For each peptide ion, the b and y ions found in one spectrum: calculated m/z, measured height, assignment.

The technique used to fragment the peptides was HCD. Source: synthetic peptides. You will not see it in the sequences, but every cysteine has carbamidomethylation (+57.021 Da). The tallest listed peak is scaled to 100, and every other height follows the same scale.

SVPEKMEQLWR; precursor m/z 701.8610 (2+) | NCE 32
175.119(6) "y1", 187.108(5) "b2", 361.198(4) "y2", 474.282(2) "y3", 495.763(17) "y7++", 560.284(5) "y8++",
602.341(6) "y4", 608.811(100) "y9++", 658.345(1) "y10++", 731.383(12) "y5", 862.424(22) "y6", 990.519(15) "y7",
1119.562(7) "y8", 1216.614(19) "y9"

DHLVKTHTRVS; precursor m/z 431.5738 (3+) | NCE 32
106.050(12) "y1", 253.093(100) "b2", 300.167(23) "y5++", 350.690(11) "y6++", 361.219(8) "y3", 366.177(27) "b3",
414.738(16) "y7++", 462.267(55) "y4", 464.272(18) "y8++", 520.814(17) "y9++", 599.326(41) "y5", 700.374(45) "y6",
828.469(15) "y7"

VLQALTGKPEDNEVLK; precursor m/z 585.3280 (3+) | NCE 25
147.113(2) "y1", 213.160(22) "b2", 260.197(2) "y2", 341.218(12) "b3", 412.255(6) "b4", 472.240(7) "y8++",
525.340(3) "b5", 536.288(2) "y9++", 564.798(15) "y10++", 602.351(2) "y5", 615.322(32) "y11++", 671.864(32) "y12++",
707.383(72) "y13++", 771.412(100) "y14++", 827.954(17) "y15++", 943.473(15) "y8", 1128.589(1) "y10", 1229.637(1) "y11"

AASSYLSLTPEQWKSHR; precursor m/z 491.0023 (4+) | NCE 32
143.081(12) "b2", 175.119(12) "y1", 200.109(1) "y3++", 230.114(3) "b3", 312.178(4) "y2", 317.146(2) "b4",
356.518(13) "y8+++", 390.200(3) "y9+++", 399.210(14) "y3", 421.225(5) "y6++", 480.209(6) "b5", 485.746(9) "y7++",
527.305(9) "y4", 534.273(100) "y8++", 584.797(41) "y9++", 641.339(7) "y10++", 680.325(2) "b7", 684.855(16) "y11++",
713.384(8) "y5", 741.397(3) "y12++", 841.443(6) "y6", 970.485(3) "y7", 1067.538(9) "y8", 1168.586(1) "y9"

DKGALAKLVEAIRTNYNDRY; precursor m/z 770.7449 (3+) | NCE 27
182.081(20) "y1", 244.129(20) "b2", 301.151(6) "b3", 338.182(21) "y2", 372.188(13) "b4", 485.272(15) "b5",
556.309(14) "b6", 643.318(23) "y10++", 683.414(3) "b13++", 684.404(11) "b7", 707.839(6) "y11++", 757.373(28) "y12++",
797.488(4) "b8", 813.915(39) "y13++", 877.963(51) "y14++", 913.481(72) "y15++", 970.023(54) "y16++", 987.026(17) "b18++",
1005.542(18) "y17++", 1034.053(100) "y18++"

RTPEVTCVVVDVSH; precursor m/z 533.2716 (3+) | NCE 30
156.077(36) "y1", 242.629(5) "b4++", 243.109(54) "y2", 292.164(12) "b5++", 342.177(26) "y3", 342.687(23) "b6++",
422.703(8) "b7++", 457.204(53) "y4", 457.724(9) "y8++", 472.237(10) "b8++", 484.251(62) "b4", 521.771(7) "b9++",
556.273(99) "y5", 583.320(63) "b5", 655.341(100) "y6", 684.367(38) "b6", 754.409(56) "y7", 844.398(56) "b7",
914.440(18) "y8", 943.467(45) "b8", 1042.535(5) "b9"

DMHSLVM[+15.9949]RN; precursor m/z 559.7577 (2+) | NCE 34
133.061(54) "y1", 247.075(4) "b2", 268.136(1) "y4++", 289.162(7) "y2", 384.134(92) "b3", 436.197(13) "y3",
436.724(100) "y7++", 471.166(25) "b4", 493.731(15) "b8++", 502.244(14) "y8++", 584.250(7) "b5", 648.350(23) "y5",
683.318(6) "b6", 735.382(66) "y6", 872.441(10) "y7"

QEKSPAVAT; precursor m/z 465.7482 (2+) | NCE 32
120.066(100) "y1", 191.103(63) "y2", 258.108(6) "b2", 285.648(6) "b5++", 321.166(9) "b6++", 370.701(6) "b7++",
386.203(7) "b3", 458.261(4) "y5", 473.235(10) "b4", 641.325(55) "b6", 673.388(6) "y7", 740.394(25) "b7",
811.431(8) "b8"

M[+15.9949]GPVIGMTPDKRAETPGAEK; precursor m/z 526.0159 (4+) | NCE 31
147.113(15) "y1", 205.064(11) "b2", 251.137(2) "y5++", 276.155(4) "y2", 347.193(4) "y3", 362.868(2) "y10+++",
401.185(7) "b4", 433.561(28) "y12+++", 433.890(22) "b12+++", 467.244(13) "y13+++", 501.267(11) "y5", 514.269(4) "b5",
529.931(18) "y15+++", 543.799(47) "y10++", 567.626(18) "y16+++", 571.291(10) "b6", 600.649(5) "y17+++", 601.312(11) "y11++",
602.314(6) "y6", 609.303(2) "b18+++", 633.000(13) "y18+++", 649.839(100) "y12++", 650.331(68) "b12++", 652.007(6) "y19+++",
700.362(25) "y13++", 702.331(6) "b7", 731.357(2) "y7", 765.883(10) "y14++", 794.393(43) "y15++", 802.394(2) "y8",
850.935(27) "y16++", 900.470(4) "y17++"

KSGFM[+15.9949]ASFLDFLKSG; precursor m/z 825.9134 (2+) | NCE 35
163.071(4) "y2", 216.134(11) "b2", 273.156(11) "b3", 291.166(100) "y3", 404.250(11) "y4", 420.224(4) "b4",
550.758(7) "b10++", 551.319(11) "y5", 567.260(7) "b5", 638.297(11) "b6", 666.346(4) "y6", 725.329(15) "b7",
779.430(4) "y7", 788.397(7) "b14++", 872.397(22) "b8", 985.481(11) "b9", 1084.567(4) "y10", 1100.508(63) "b10",
1247.577(22) "b11", 1360.661(11) "b12"

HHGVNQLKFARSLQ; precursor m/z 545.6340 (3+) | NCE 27
138.066(2) "b2++", 147.076(25) "y1", 273.133(4) "b5++", 275.125(48) "b2", 337.162(27) "b6++", 393.704(4) "b7++",
425.251(12) "y7++", 431.215(4) "b4", 457.751(4) "b8++", 481.793(4) "y8++", 503.294(8) "y4", 531.286(8) "b9++",
574.331(17) "y5", 602.844(6) "y10++", 652.378(4) "y11++", 673.316(19) "b6", 680.888(100) "y12++", 688.371(4) "b12++",
721.399(58) "y6", 744.913(10) "b13++", 749.418(58) "y13++", 786.401(17) "b7", 849.494(27) "y7", 962.578(4) "y8"

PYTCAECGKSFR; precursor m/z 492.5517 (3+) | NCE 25
175.119(2) "y1", 261.123(14) "b2", 297.672(1) "y5++", 362.171(4) "b3", 377.687(7) "y6++", 409.219(6) "y3",
442.208(2) "y7++", 477.727(5) "y8++", 557.742(20) "y9++", 593.239(2) "b5", 594.336(5) "y5", 608.266(100) "y10++",
689.798(55) "y11++", 722.281(3) "b6", 754.366(7) "y6", 883.409(4) "y7", 954.446(6) "y8", 1114.477(2) "y9"

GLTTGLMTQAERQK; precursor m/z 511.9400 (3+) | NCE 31
147.113(4) "y1", 171.113(18) "b2", 272.160(10) "b3", 373.208(3) "b4", 430.733(8) "y7++", 431.272(6) "y3",
496.253(16) "y8++", 552.795(12) "y9++", 560.315(8) "y4", 581.306(69) "y10++", 631.352(19) "y5", 631.830(58) "y11++",
682.354(100) "y12++", 759.411(12) "y6", 860.458(24) "y7", 991.499(15) "y8", 1104.583(2) "y9", 1161.604(3) "y10",
1387.700(2) "b13"